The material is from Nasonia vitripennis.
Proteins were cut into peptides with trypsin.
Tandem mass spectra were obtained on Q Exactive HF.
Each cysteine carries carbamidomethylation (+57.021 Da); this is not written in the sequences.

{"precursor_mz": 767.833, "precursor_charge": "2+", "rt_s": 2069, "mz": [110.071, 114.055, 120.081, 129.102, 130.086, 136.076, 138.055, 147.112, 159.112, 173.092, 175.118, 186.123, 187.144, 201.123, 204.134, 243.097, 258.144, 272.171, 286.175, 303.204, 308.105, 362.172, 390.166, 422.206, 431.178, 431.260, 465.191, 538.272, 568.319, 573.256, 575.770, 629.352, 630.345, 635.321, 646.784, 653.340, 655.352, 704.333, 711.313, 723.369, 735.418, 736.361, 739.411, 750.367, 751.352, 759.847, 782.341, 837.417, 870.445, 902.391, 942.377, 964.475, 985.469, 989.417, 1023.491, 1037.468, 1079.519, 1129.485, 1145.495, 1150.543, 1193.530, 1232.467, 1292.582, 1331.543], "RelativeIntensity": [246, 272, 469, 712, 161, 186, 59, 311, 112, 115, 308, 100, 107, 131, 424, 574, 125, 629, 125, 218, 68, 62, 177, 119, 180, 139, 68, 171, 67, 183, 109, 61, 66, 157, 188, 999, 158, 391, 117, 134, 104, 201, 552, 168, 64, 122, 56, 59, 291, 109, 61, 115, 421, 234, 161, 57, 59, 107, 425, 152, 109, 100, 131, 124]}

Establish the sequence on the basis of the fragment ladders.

For the precursor at m/z 767.833 in charge state 2+, the neutral mass is 1533.651 Da.

y series, read from the C-terminus, starting from water plus a proton (19.018):
y1 147.112: +128.094 = K
y2 204.134: +57.022 = G
y3 303.204: +99.070 = V
y4 431.260: +128.056 = Q
y5 568.319: +137.059 = H
y6 655.352: +87.033 = S
y8 870.445: +215.093 = tentatively N + T, or Q + S, order unknown
y9 985.469: +115.024 = D
y10 1145.495: +160.026 = C(+57.02)
y11 1292.582: +147.087 = F
MH+ exceeds the last y ion by 242.08, corresponding to a gap, left open

b ions: N-terminus first, starting mass one proton (1.007):
b1 114.055: +113.048 = A with the terminal +42.01
b2 243.097: +129.042 = E
b3 390.166: +147.069 = F
b 1232.467: +842.301 = a gap, left open
b 1331.543: +99.076 = V
Last b -> MH+ - H2O (whole peptide): 185.11 = tentatively G + K, order unknown

Result: (ac)-AEFCD[gap 215.093]SHQVGK, incomplete where a mass is shown.

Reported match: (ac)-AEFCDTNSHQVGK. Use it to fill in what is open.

- TN: calculated 215.091, observed 215.093
Total: 1533.652 Da calculated, 1533.651 Da from the precursor.

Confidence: 0.99
Peak annotations: immonium H at 110.071, b_1+ at 114.055, immonium F at 120.081, y_1-H2O+ at 129.102, y_1-NH3+ at 130.086, y_1+ at 147.112, y_2-H2O+ at 186.123, y_2+ at 204.134, b_2+ at 243.097, y_3-NH3+ at 286.175, y_3+ at 303.204, internal-FC at 308.105, a_3+ at 362.172, b_3+ at 390.166, y_4+ at 431.260, y_5+ at 568.319, y_10++ at 573.256, y_11++ at 646.784, y_6+ at 655.352, y_12++ at 711.313, y_8+ at 870.445, y_9+ at 985.469, y_10+ at 1145.495, b_10+ at 1232.467, y_11+ at 1292.582, b_11+ at 1331.543